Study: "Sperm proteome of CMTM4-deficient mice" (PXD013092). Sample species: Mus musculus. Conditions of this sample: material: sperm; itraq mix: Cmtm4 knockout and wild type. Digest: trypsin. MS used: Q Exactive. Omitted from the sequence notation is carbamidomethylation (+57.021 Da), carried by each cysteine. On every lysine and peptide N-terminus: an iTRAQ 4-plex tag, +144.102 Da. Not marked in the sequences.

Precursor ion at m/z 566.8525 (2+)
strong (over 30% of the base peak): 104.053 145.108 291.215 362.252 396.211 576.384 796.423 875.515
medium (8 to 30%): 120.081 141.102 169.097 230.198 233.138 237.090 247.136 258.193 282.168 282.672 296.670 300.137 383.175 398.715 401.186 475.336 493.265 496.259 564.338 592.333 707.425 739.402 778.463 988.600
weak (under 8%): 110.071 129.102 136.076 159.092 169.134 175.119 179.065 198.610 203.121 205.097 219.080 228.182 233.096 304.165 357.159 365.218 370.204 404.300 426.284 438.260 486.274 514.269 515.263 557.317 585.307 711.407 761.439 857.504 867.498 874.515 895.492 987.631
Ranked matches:
- IPAMTIAK (prob. 99%)
Modifications: only the fixed ones | Monoisotopic mass: 1131.6929 Da | Mass error: -2.2 ppm | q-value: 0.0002 | Measured neutral mass: 1131.690 Da | Stretches of unproven order: none
Fragment matches: 104.053 [immonium M]; 141.102 [internal-PA-CO]; 145.108 [intact tag]; 169.097 [internal-PA]; 230.198 [a1+]; 233.096 [internal-MT]; 258.193 [b1+]; 291.215 [y1+]; 300.137 [internal-PAM]; 362.252 [y2+]; 401.186 [internal-PAMT]; 426.284 [b3+]; 438.260 [y7++]; 475.336 [y3+]; 514.269 [internal-PAMTI]; 576.384 [y4+]; 585.307 [internal-PAMTIA]; 707.425 [y5+]; 761.439 [y6-NH3+]; 778.463 [y6+]; 857.504 [y7-H2O+]; 875.515 [y7+]